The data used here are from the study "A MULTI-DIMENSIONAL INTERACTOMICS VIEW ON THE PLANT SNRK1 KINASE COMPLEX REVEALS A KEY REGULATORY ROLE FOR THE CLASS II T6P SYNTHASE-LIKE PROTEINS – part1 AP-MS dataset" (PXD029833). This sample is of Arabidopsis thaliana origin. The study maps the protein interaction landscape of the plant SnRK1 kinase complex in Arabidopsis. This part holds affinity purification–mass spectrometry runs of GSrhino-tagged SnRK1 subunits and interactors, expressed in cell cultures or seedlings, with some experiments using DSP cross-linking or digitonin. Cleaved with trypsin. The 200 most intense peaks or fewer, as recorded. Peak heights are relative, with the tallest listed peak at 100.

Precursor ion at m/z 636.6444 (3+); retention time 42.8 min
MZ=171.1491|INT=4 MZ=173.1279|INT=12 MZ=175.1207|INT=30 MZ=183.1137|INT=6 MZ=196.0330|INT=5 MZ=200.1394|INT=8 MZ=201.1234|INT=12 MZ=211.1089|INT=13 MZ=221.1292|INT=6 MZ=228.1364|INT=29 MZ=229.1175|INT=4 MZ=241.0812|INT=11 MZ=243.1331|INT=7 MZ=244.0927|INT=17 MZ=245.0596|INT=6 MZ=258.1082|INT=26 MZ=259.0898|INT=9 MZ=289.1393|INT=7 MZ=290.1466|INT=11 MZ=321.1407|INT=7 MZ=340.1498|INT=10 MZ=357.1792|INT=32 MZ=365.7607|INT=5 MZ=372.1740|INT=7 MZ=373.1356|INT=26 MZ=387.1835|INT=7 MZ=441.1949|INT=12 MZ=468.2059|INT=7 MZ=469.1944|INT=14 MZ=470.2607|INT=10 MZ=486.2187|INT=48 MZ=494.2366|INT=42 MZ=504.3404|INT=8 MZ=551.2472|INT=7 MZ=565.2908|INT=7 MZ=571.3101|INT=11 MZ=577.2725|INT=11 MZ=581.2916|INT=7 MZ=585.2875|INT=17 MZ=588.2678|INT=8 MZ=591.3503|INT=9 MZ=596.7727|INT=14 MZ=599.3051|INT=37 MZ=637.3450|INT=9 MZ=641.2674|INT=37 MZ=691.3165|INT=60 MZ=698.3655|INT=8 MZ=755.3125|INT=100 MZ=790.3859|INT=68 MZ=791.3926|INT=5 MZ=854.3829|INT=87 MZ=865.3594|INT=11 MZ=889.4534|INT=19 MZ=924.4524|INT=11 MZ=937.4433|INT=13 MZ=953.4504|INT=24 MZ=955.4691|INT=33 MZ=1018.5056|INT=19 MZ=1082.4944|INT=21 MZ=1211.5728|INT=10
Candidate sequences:
- INEEIVQEVVNM(+15.99)GFDR (confidence 99%)
Molecular formula: C81H130N22O29S
Error: +1.0 ppm
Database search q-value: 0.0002
Precursor neutral mass: 1906.911 Da
Identified fragments: y_6 at 755.3125, y_7 at 854.3829, y_7-64 at 790.3859, y_6-64 at 691.3165, b_4 at 486.2187, y_4 at 494.2366, b_5 at 599.3051, y_5 at 641.2674, b_8 at 955.4691, b_3 at 357.1792, y_1 at 175.1207, b_2 at 228.1364, internal QE at 258.1082, internal NEE at 373.1356, y_8 at 953.4504, y_9 at 1082.4944, y_8-64 at 889.4534, internal NE at 244.0927, y_10-18^2 at 596.7727, b_4-17 at 469.1944, b_2-17 at 211.1089, internal EV-28 at 201.1234, y_5-64 at 577.2725, a_5 at 571.3101, y_2 at 290.1466, internal EIVQ at 470.2607, b_3-17 at 340.1498, b_6 at 698.3655, a_2 at 200.1394, b_4-18 at 468.2059, internal EEI at 372.1740, internal EI at 243.1331, b_5-18 at 581.2916, y_5-64^2 at 289.1393, y_5^2 at 321.1407, y_7-64+i at 791.3926, internal EV at 229.1175